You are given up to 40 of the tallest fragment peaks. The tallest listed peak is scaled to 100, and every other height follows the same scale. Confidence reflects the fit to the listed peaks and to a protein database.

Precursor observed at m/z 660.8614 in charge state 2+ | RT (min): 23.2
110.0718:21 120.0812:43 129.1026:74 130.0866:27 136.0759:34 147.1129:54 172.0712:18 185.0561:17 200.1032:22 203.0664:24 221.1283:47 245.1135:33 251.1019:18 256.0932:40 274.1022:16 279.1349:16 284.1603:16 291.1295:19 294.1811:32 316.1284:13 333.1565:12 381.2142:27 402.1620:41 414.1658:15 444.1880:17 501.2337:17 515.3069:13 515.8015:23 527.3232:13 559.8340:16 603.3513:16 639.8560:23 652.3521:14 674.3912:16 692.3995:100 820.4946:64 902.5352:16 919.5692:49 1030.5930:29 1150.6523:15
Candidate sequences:
  DSAQVKPTLSFK: 99%
Precursor error: -0.2 ppm | Explained intensity: 71% | Cleavages seen: 9 of 11 | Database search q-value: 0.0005 | From protein: Sphingolipid long chain base-responsive protein PIL1 (PIL1, P53252) | Protein positions: 264-275 | Taxon: Saccharomyces cerevisiae | Cleavage: one end was not made by the enzyme
Peak assignments: immonium F 120.0812; y1-H2O 129.1026; y1-NH3 130.0866; y1 147.1129; b2-H2O 185.0561; int(AQ) 200.1032; b2 203.0664; b3-H2O 256.0932; b3 274.1022; y2 294.1811; y3 381.2142; b4 402.1620; b5 501.2337; y9-H2O^2+ 515.3069; y9-NH3^2+ 515.8015; y10^2+ 559.8340; y11^2+ 603.3513; parent-NH3^2+ 652.3521; y6-H2O 674.3912; y6 692.3995; y7 820.4946; y8-NH3 902.5352; y8 919.5692; y9-NH3 1030.5930

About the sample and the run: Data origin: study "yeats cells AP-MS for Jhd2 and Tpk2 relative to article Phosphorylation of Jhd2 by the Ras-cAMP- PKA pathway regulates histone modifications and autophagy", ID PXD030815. organism=Saccharomyces cerevisiae. Conditions of this sample: material: affinity-purified protein complexes from cell lysate; medium: YPD rich medium; time: grown to OD600 1.0; extract: anti-FLAG or IgG bead affinity purification, on-bead trypsin digest. The peptides come from proteins digested with trypsin. The instrument in this experiment was Q Exactive HF; ions were fragmented by HCD.